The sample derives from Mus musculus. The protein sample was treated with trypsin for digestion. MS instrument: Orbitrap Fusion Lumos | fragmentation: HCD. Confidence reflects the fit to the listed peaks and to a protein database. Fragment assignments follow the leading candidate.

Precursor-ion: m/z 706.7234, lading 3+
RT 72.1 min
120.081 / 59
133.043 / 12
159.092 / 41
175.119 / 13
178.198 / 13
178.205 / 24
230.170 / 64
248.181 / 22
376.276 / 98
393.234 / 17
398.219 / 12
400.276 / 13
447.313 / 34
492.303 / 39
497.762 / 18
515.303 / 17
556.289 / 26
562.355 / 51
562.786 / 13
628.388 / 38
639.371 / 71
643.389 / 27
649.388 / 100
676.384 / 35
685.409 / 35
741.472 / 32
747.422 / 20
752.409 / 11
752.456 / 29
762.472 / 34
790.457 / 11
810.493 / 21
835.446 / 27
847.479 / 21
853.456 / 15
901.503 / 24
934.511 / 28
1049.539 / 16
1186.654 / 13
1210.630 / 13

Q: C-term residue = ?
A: Lysine, K.

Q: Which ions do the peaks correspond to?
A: 376.28 y1 +K(+229.16), 562.36 y2 +W, 649.39 y3 +S, 762.47 y4 +L, 398.22 b3 +LFH, 556.29 b5 +GT, 752.41 b7 +PV, 853.46 b8 +T, 835.45 b8-H2O, 120.08 immonium F, 159.09 immonium W, 230.17 intact tag

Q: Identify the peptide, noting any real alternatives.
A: LFHGTPVTIENFLSWK(+229.16) (prob. 99%)

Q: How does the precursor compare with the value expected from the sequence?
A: theoretical_mz=706.7244; error=-1.4 ppm.

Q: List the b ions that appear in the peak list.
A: b3, b5, b7 and b8.

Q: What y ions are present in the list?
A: y1, y2, y3 and y4.

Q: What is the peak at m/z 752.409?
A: m/z 752.409 is assigned as b7, that is, the first 7 residues (LFHGTPV), charge 1+.